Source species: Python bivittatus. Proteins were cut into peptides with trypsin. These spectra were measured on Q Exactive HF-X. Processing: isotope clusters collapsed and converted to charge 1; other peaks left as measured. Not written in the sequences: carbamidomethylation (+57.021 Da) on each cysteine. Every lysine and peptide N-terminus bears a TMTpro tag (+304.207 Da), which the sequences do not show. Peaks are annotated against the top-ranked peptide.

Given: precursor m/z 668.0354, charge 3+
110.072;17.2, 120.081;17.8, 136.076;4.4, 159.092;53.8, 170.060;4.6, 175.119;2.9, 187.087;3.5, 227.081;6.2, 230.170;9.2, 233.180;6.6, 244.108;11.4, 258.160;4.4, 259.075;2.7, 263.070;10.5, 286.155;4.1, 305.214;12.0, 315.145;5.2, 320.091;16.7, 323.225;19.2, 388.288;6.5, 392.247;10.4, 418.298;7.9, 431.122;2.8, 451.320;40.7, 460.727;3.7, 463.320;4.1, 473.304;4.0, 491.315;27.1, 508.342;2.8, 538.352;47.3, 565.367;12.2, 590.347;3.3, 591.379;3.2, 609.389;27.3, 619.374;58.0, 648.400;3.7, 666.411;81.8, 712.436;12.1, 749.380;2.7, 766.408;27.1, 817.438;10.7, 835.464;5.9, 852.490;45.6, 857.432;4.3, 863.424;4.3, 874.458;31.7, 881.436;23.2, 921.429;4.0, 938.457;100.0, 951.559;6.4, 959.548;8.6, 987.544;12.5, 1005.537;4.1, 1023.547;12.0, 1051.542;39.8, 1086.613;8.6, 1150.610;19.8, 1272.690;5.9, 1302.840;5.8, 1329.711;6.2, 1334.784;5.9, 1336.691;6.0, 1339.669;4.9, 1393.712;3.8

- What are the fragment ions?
  159.092 W immonium, 244.108 internal-WG, 258.160 internal-VW-CO, 263.070 internal-M[Oxidation]D, 286.155 internal-VW, 305.214 whole tag, 315.145 internal-WGA, 320.091 internal-M[Oxidation]DG, 392.247 b1, 451.320 y1, 463.320 a2, 473.304 b2-H2O, 491.315 b2, 538.352 y2, 591.379 a3, 609.389 y3, 619.374 b3, 648.400 y4-H2O, 666.411 y4, 749.380 b4-NH3, 766.408 b4, 817.438 b5-CH4SO, 835.464 y5-NH3, 852.490 y5, 863.424 b5-H2O, 874.458 b6-CH4SO, 881.436 b5, 921.429 b6-NH3, 938.457 b6, 951.559 y6, 987.544 b7-CH4SO, 1023.547 a7, 1051.542 b7, 1086.613 b8-CH4SO, 1150.610 b8, 1272.690 b9-CH4SO, 1329.711 b10-CH4SO, 1336.691 b9, 1393.712 b10

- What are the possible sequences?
  SVQM[Oxidation]DGLVWGASK - very strong, 99%

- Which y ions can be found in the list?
  y1, y2, y3, y4, y5 and y6.

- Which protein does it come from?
  Elongation factor 1-delta (EEF1D, A0A9F5ITG7), residues 265 to 277.

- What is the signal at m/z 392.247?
  Peak at m/z 392.247, assigned b1: the first residue (S), charge 1+.